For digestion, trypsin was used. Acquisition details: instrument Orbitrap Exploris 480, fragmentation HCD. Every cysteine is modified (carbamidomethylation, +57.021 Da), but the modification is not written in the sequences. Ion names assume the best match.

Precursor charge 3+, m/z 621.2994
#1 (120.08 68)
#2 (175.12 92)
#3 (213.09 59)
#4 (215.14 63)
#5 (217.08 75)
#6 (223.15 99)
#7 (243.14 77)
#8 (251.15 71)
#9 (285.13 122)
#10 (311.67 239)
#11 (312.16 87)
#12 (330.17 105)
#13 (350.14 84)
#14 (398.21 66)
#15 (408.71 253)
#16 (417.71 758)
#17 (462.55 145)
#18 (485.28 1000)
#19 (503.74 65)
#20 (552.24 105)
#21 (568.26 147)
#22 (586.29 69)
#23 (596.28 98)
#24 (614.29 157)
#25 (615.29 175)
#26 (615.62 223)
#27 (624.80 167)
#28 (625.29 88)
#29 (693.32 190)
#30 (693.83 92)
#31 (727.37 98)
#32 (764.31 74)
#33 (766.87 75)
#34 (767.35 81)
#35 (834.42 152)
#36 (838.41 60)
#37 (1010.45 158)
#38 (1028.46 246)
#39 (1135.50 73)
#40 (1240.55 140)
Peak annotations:
  485.28 y4
  417.71 y7²⁺
  408.71 y7-H2O²⁺
  1028.46 b9
  311.67 y5²⁺
  615.62 precursor-NH3³⁺
  693.32 y12²⁺
  615.29 precursor-H2O³⁺
  624.80 y11²⁺
  1010.45 b9-H2O
  614.29 b5
  834.42 y7
  568.26 y10²⁺
  1240.55 b11
  285.13 FH internal
  330.17 b3
  223.15 HI-CO internal
  596.28 b5-H2O
  727.37 b6
  175.12 y1
  312.16 b3-H2O
  350.14 PDH internal
  243.14 y4²⁺
  766.87 y13²⁺
  217.08 b2
  1135.50 y10
  251.15 HI internal
  586.29 a5
  120.08 immonium F
  398.21 IFH internal
  503.74 y9²⁺
  838.41 b7-H2O
  213.09 DP internal
Leading candidate: ESIFHIEGDPDHPVNR, 99%
Modifications: none | Formula: C81H120N24O27 | Mass error: +0.5 ppm | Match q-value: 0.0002 | Residues whose order the peaks leave open: E1-S2, G8-D9, P10-D11, P13-N15